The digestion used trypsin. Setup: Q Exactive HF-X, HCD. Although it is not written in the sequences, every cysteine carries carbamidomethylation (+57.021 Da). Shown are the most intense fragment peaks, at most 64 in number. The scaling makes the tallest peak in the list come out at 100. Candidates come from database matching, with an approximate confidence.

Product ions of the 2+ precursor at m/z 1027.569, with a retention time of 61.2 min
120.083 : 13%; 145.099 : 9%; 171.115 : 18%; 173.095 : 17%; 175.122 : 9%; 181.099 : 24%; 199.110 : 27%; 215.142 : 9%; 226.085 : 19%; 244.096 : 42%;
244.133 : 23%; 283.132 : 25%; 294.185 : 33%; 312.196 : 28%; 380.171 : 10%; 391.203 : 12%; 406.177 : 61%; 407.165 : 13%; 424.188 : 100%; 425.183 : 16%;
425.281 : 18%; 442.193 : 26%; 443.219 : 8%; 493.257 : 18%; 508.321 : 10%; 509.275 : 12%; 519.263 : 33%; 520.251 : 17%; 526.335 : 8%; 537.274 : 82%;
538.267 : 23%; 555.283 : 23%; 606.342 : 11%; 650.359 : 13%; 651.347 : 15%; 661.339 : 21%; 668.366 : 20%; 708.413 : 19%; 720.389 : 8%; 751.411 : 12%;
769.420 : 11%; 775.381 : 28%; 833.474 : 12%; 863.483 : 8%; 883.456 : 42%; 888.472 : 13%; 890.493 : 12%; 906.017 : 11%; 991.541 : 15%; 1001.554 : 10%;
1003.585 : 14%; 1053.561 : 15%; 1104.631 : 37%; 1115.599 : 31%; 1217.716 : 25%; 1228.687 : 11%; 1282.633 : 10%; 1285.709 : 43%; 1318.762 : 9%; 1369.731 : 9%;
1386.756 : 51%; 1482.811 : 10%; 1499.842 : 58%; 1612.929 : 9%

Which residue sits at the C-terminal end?
Y (tyrosine).

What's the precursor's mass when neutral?
That works out to 2053.123 Da: (m/z − 1.00728) × 2.

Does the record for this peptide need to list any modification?
No reportable modification.

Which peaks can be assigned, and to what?
283.132 y2
661.339 y5
775.381 y6
888.472 y7
1001.554 y8
1115.599 y9
1228.687 y10
1285.709 y11
1386.756 y12
1499.842 y13
1612.929 y14
906.017 y16++
244.096 b2
442.193 b4
555.283 b5
668.366 b6
769.420 b7
1053.561 b10
1369.731 y12-NH3
1482.811 y13-NH3
226.085 b2-H2O
424.188 b4-H2O
537.274 b5-H2O
650.359 b6-H2O
651.347 b6-NH3
751.411 b7-H2O
171.115 int GI
181.099 int PT-H2O
199.110 int PT
215.142 int TI
294.185 int PTI-H2O
312.196 int PTI
380.171 int NHQ
425.281 int PTIL
493.257 int INHQ

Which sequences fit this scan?
1) ENPTILTGINLINHQITY - confident, 99%

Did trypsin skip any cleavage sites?
No, none.

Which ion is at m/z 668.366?
The m/z 668.366 peak is b6, meaning the first 6 residues (ENPTIL), charge 1+.

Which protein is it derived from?
Alanine dehydrogenase (ald, A0AAW9JKQ8, Carnobacterium maltaromaticum), residues 335 to 352.